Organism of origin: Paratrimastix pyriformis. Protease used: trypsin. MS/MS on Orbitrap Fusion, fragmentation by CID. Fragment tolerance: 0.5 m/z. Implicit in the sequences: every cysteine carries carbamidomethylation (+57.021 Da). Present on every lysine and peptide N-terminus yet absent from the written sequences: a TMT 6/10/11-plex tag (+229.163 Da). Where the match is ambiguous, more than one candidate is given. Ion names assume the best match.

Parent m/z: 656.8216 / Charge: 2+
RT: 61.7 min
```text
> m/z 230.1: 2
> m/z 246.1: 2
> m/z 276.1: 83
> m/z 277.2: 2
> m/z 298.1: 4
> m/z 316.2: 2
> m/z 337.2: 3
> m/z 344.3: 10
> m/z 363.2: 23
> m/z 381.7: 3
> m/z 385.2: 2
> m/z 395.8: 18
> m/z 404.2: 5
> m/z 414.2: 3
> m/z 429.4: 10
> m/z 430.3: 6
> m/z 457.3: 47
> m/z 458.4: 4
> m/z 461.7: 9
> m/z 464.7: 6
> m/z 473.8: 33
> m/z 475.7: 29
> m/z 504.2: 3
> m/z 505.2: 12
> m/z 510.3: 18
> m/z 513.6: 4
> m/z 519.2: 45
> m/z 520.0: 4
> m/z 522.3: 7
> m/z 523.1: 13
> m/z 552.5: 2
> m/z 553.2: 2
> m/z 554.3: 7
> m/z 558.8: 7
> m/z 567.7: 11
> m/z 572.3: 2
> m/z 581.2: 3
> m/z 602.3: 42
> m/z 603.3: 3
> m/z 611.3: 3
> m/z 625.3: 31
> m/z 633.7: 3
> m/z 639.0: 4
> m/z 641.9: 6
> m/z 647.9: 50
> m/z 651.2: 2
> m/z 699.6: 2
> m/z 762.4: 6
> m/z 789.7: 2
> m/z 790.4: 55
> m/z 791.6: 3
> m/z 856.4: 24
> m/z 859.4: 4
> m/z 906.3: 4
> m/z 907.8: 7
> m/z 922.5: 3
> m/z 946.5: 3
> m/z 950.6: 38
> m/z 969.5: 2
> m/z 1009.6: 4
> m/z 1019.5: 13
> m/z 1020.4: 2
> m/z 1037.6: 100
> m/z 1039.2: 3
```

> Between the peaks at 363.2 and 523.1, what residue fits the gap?
Gap 159.9: cysteine (C) with carbamidomethylation, residue mass 160.0.

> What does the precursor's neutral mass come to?
That works out to 1311.629 Da: (m/z − 1.00728) × 2.

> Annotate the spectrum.
y2 +PC	276.1
y3 +S	363.2
y4 +C	523.1
y7 +PVH	856.4
y8 +I	969.5
b1 +N	344.3
b2 +I	457.3
b3 +P	554.3
b5 +VH	790.4
b5^2	395.8
b6 +C	950.6
b6^2	475.7
b7 +S	1037.6
b7^2	519.2
b8^2 +P	567.7
y4-H2O	505.2
b7-H2O	1019.5
b7-H2O^2	510.3
a1	316.2
a2	429.4
precursor-H2O^2	647.9
b2 M+1	458.4
b7-H2O M+1	1020.4

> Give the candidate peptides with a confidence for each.
NIPVHCSPC
Match probability: 0.99
Alternatives: nothing close

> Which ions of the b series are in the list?
b1, b2, b3, b5, b6, b7 and b8.